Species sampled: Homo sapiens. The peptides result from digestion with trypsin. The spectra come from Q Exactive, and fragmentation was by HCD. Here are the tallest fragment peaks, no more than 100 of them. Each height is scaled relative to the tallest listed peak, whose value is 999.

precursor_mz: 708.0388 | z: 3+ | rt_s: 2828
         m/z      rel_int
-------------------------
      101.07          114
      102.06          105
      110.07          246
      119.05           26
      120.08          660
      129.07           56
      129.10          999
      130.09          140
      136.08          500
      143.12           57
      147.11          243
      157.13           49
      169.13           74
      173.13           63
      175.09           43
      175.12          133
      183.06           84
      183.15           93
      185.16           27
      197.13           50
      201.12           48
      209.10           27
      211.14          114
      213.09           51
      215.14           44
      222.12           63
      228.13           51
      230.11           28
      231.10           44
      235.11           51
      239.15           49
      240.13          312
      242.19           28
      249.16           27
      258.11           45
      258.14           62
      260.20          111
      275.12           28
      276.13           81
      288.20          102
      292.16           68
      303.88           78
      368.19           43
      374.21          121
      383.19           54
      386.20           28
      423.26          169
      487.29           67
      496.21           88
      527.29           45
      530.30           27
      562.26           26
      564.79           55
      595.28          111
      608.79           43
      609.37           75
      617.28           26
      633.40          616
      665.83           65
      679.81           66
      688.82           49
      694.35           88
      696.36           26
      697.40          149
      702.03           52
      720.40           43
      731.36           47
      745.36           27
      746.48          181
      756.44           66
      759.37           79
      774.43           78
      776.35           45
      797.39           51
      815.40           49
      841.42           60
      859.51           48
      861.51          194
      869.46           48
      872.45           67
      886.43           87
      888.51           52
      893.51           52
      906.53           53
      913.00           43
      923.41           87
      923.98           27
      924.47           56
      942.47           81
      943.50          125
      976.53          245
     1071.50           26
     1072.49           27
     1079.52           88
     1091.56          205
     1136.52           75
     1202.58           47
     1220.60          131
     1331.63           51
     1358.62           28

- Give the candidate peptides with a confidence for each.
  EKQKLFQEDN(deam)DIPLYLK
Assignment confidence: near certain, 99%
Not ruled out: -

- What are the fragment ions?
  imm. Q (101.07), a1 (102.06), imm. F (120.08), y1-H2O (129.10), y1-NH3 (130.09), imm. Y (136.08), y1 (147.11), int IP-CO (183.15), int IP (211.14), int QE-CO (230.11), b2-H2O (240.13), y2-H2O (242.19), int QE (258.11), b2 (258.14), y2 (260.20), int FQ (276.13), b3-H2O (368.19), int PLY (374.21), b3 (386.20), y3 (423.26), int IPLY (487.29), b9-H2O 2+ (564.79), b5-H2O (609.37), y5 (633.40), y11-H2O 2+ (665.83), b11-H2O 2+ (679.81), b11 2+ (688.82), p-H2O 3+ (702.03), b12 2+ (745.36), y6 (746.48), b6-H2O (756.44), b14-H2O 2+ (841.42), y7 (861.51), y15-H2O 2+ (923.98), y15-NH3 2+ (924.47), y8 (976.53), y9 (1091.56), y10-H2O (1202.58), y10 (1220.60), y11-NH3 (1331.63), b11-H2O (1358.62)

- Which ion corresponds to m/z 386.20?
  m/z 386.20, ion b3, the first 3 residues (EKQ), charge 1+.

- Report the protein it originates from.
  Cytochrome c oxidase subunit 7A1, mitochondrial (COX7A1, P24310), residues 28 to 44.

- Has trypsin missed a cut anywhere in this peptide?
  The missed-cleavage count is 2, with no cut after K2 and K4.

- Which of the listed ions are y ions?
  y1, y2, y3, y5, y6, y7, y8, y9 and y10.